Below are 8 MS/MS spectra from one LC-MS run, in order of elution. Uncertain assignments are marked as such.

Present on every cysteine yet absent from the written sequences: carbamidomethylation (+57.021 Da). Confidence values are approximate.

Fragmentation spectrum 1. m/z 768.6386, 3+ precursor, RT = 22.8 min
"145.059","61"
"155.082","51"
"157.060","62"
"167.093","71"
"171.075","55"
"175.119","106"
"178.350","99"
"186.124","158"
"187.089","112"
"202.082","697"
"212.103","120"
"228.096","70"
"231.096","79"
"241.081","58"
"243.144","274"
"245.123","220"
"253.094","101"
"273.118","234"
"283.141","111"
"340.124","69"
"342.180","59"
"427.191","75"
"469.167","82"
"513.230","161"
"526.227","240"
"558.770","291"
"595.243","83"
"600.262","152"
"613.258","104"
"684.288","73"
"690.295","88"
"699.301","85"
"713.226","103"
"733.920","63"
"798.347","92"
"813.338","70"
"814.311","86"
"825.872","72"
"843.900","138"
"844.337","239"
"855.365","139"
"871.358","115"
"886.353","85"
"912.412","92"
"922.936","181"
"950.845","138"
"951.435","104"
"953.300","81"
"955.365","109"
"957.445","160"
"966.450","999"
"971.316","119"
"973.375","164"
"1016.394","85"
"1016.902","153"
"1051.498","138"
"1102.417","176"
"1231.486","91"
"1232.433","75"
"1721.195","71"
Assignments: y4 = 513.230, y5 +S = 600.262, y7 +DE = 844.337, y8 +E = 973.375, y9 +E = 1102.417, y20++ = 1016.394, b2 +SG = 145.059, b3 +G = 202.082, b4 +A = 273.118, b6 +PG = 427.191, b11 = 798.347, y8-H2O = 955.365, a4 = 245.123, int PGG = 212.103, int GGAP = 283.141, int SHD = 340.124, int DESH = 469.167, y20++ 13C = 1016.902
Shortlist:
1) SGGAPGGAGGESSTEEEDESHDEL: 0.90
Chemical formula: C89H134N26O46; Precursor neutral mass: 2302.894 Da; Residues the ladder does not order: S1-G2, P5-G6, G7-E11, S12-E15, D18-E19, H21-L24

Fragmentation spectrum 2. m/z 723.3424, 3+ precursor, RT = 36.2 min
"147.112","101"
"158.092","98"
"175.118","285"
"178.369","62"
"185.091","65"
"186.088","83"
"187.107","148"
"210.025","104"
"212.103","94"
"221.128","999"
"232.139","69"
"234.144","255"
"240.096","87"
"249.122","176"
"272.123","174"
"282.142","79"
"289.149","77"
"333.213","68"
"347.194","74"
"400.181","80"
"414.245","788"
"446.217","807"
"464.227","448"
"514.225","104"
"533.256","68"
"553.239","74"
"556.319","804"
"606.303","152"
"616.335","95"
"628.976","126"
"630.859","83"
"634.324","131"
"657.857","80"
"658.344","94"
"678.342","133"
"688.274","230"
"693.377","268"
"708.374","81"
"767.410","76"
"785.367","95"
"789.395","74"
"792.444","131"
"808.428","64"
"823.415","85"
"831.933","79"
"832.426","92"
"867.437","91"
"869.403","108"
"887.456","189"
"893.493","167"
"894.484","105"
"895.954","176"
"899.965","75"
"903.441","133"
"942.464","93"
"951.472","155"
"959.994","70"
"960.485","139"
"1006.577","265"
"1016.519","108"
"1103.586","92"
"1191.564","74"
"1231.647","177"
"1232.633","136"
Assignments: none made
Shortlist: unassigned
Precursor neutral mass: 2167.005 Da

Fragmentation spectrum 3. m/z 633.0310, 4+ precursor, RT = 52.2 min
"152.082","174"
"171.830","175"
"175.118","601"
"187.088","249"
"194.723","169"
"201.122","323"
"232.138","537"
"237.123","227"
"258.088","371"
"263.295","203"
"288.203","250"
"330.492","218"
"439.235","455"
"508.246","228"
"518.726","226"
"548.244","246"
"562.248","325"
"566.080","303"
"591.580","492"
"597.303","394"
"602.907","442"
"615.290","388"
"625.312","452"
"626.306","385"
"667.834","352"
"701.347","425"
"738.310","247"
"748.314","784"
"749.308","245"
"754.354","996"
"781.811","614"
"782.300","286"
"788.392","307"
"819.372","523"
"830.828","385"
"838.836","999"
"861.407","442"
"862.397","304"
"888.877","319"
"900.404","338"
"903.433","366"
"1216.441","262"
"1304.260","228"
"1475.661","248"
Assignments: y1 +R = 175.118, y9++ = 548.244, y12++ +CGY = 738.310, y13++ +S = 781.811, y14++ +N = 838.836, b4 = 439.235, b5 +W = 625.312, b6 +E = 754.354, y4-NH3 = 597.303
Shortlist:
1) RQPGWEVNSCGYHGDDGYLYR: 0.90
Chemical formula: C110H153N33O35S; Precursor neutral mass: 2528.095 Da; Residues the ladder does not order: R1-G4, C10-Y12, H13-Y20

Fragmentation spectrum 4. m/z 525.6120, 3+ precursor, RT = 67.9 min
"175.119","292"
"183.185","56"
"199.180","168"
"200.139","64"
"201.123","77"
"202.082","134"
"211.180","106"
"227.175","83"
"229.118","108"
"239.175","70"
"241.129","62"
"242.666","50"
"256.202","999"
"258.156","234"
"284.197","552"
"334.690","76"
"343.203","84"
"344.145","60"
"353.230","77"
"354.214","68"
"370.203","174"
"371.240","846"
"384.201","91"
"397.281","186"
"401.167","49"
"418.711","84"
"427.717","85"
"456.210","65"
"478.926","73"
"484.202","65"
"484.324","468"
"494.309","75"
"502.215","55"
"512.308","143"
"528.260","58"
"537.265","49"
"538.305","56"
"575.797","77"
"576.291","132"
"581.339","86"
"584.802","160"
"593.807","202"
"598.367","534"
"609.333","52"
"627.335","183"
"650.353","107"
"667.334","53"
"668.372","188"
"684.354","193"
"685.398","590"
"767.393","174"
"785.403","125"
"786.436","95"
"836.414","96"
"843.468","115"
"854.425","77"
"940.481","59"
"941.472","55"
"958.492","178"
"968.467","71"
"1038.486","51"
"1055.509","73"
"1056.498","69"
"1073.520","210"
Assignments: none made
Shortlist: no peptide assigned
Precursor neutral mass: 1573.814 Da

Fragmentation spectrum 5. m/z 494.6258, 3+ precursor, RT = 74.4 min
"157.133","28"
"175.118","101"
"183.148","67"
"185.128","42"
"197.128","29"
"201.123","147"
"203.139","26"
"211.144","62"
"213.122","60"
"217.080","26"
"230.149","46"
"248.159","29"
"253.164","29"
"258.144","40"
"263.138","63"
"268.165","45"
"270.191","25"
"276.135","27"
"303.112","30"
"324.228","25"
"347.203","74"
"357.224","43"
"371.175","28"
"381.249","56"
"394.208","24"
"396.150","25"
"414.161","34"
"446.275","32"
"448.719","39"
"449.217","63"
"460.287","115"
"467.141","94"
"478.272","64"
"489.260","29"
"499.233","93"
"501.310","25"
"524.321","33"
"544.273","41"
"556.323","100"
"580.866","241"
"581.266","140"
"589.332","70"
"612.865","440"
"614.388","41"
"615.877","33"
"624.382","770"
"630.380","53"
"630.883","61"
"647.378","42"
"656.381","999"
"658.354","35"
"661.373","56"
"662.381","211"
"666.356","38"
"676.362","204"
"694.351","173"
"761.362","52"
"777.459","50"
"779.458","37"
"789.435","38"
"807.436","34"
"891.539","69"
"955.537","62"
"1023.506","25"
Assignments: none made
Shortlist: no reliable match
Precursor neutral mass: 1480.856 Da

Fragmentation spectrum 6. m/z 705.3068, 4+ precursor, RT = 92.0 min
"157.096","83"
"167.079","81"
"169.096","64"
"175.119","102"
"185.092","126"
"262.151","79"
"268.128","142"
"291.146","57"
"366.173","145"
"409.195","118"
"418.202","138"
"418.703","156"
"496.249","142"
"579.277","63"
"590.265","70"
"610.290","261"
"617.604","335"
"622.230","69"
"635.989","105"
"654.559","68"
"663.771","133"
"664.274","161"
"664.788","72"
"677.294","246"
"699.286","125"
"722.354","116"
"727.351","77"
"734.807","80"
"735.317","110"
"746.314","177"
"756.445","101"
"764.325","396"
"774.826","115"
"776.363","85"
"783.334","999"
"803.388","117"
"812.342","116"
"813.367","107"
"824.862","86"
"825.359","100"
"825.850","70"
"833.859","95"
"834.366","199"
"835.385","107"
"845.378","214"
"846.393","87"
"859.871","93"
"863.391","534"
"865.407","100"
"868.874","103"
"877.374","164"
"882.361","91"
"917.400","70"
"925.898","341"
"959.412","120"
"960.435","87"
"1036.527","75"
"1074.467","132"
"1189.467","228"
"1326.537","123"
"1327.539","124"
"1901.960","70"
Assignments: none made
Shortlist: no reliable match
Precursor neutral mass: 2817.198 Da

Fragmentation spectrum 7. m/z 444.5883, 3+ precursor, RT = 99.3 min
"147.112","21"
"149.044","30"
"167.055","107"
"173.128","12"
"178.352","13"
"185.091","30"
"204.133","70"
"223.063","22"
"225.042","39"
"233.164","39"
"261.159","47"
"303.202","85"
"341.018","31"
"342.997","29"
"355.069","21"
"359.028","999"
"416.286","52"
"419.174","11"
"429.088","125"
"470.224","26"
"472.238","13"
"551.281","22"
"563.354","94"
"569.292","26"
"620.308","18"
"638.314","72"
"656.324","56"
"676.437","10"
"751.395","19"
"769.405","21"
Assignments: y1 +K = 147.112, y2 +G = 204.133, y4 +VL = 416.286, y5 +F = 563.354, y6 +L = 676.437, b6 = 769.405, b6-H2O = 751.395
Shortlist:
1) HKQDFLFVLGK: 0.90
Chemical formula: C64H98N16O15; Precursor neutral mass: 1330.743 Da; Residues the ladder does not order: H1-F5, V8-L9

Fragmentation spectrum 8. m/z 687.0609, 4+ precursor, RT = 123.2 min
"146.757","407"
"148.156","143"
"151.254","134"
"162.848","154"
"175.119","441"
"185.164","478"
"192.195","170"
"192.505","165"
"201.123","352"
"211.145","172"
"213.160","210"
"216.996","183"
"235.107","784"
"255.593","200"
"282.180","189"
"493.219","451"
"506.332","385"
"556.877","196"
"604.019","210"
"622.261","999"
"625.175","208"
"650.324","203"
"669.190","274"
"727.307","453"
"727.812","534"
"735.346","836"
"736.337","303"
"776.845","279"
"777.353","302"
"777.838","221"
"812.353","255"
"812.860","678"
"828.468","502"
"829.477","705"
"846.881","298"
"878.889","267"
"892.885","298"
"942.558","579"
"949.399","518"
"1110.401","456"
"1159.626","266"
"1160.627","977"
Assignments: y1 +R = 175.119, y4 +TCG = 493.219, y5 +E = 622.261, y6 +L = 735.346, b12++ = 727.307, b13++ +V = 776.845, b14++ +A = 812.353, b16++ +CN = 949.399, b12++ 13C = 727.812, b13++ 13C = 777.353
Shortlist:
1) ACLDEFTHHNIDVACNLLETCGR: 0.90
Chemical formula: C113H177N35O39S3; Precursor neutral mass: 2744.214 Da; Residues the ladder does not order: A1-D12, C15-N16, T20-G22

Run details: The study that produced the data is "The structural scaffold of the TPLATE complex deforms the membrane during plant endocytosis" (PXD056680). The sample under study is from Arabidopsis thaliana. Purified TPLATE complex crosslinked with DSSO in solution, reduced, alkylated, Trypsin/LysC digested; nanoLC on 50 cm μPAC C18 column, Orbitrap Fusion Lumos data-dependent acquisition with stepped HCD. For digestion, trypsin was used.